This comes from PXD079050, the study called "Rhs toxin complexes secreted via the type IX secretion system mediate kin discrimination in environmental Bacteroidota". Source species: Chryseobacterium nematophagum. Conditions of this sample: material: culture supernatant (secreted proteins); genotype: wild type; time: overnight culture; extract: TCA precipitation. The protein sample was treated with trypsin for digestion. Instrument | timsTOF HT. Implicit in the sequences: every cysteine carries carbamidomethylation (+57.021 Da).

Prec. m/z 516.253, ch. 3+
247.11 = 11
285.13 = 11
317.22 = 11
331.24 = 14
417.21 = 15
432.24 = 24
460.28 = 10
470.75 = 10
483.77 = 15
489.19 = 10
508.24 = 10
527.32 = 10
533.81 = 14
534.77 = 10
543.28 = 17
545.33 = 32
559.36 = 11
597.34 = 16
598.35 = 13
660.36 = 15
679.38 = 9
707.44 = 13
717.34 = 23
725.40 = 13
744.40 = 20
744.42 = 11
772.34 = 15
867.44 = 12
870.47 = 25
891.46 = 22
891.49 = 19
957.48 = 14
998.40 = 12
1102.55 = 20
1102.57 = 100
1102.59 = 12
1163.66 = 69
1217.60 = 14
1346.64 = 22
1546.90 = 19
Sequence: ISEDPNFFHELAK (confidence 0.99)
Molecular formula: C71H103N17O22 | Calculated mass: 1545.7464 Da | Cleavages seen: 9 of 12 | Protein's organism: Chryseobacterium nematophagum
Ions assigned: 331.24 = y3+, 460.28 = y4+, 543.28 = y9-NH3++, 597.34 = y5+, 717.34 = y12++, 744.40 = y6+, 772.34 = int(PNFFHE), 891.46 = y7+, 1102.57 = y9+, 1217.60 = y10+, 1346.64 = y11+